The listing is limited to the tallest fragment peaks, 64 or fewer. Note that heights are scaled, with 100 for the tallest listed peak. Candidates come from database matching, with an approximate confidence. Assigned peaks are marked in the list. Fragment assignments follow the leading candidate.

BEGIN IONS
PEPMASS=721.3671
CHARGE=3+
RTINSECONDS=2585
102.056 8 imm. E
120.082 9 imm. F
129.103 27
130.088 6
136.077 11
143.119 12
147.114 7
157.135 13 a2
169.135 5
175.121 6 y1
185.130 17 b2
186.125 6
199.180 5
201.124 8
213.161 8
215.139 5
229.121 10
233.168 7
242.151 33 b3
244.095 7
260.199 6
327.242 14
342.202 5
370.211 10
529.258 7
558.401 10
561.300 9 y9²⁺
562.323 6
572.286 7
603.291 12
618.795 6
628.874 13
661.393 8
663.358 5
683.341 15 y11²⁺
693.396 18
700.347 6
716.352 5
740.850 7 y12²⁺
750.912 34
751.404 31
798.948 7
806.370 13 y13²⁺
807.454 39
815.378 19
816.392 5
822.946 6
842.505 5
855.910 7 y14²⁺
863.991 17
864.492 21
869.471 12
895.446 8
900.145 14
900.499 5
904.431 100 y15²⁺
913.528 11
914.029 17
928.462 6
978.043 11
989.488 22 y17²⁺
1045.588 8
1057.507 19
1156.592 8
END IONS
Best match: ALGIPVMDEDEFSRWLAGR
ID confidence: firm, 99%
Next best: nothing close
Modifications: none
Chemical formula: C96H148N26O29S
Calculated monoisotopic mass: 2161.0626 Da
Mass error: +7.8 ppm
Share of listed intensity explained: 32%
Backbone bonds with an ion: 9 of 18
Measured neutral mass: 2161.079 Da
Stretches of unproven order: A1-L2, E9-D10, E11-G18
Likely co-fragmented peptide: LQQMAQDLEVLLDEGEAGRIDLGKLK (4+, m/z 721.39): y1 147.114, y2 260.199, b3 370.211, y5 558.401, b6 700.347, b7 815.378, b8 928.462, b9 1057.507

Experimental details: The material is from Acididesulfobacillus acetoxydans. Conditions of this sample: strain: DSM 29876; material: cells; medium: anoxic basal medium with glycerol and yeast extract; time: mid-exponential phase; treatment: nitrate as electron acceptor (20 mM nitrate). Digestion enzyme: trypsin. Instrument = Orbitrap Exploris 480; fragmentation = HCD.